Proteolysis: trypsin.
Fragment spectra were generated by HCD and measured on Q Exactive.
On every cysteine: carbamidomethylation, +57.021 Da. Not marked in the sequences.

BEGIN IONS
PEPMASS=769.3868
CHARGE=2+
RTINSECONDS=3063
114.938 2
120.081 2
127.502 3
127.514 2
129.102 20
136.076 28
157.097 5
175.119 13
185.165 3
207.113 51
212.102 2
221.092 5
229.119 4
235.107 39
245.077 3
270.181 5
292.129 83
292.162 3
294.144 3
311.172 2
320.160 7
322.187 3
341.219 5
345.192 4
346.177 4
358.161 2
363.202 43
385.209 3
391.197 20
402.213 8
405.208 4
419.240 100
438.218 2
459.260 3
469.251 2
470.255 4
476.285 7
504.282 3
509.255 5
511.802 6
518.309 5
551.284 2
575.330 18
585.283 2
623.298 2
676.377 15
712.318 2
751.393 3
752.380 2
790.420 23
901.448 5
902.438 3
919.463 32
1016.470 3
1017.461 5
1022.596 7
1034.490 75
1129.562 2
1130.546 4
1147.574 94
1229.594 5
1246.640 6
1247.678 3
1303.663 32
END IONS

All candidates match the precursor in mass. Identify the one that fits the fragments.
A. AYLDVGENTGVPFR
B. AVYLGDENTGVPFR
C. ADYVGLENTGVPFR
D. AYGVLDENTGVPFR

D, sequence AYGVLDENTGVPFR. The counts of b and y ions that match are 10 for A, 10 for B, 8 for C and 16 for D.

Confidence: 99%
Peak annotations:
mz,ion
120.081,immonium F
129.102,int(GV-CO)
136.076,immonium Y
157.097,int(GV)
175.119,y1
207.113,a2
221.092,int(YG)
229.119,int(LD)
235.107,b2
245.077,int(DE)
270.181,int(GVL)
292.129,b3
320.160,int(YGV)
322.187,y2
358.161,int(LDE)
363.202,a4
385.209,int(GVLD)
391.197,b4
402.213,y3-NH3
419.240,y3
476.285,a5
504.282,b5
518.309,y4
575.330,y5
676.377,y6
790.420,y7
901.448,y8-H2O
902.438,y8-NH3
919.463,y8
1016.470,y9-H2O
1017.461,y9-NH3
1034.490,y9
1129.562,y10-H2O
1130.546,y10-NH3
1147.574,y10
1246.640,y11
1303.663,y12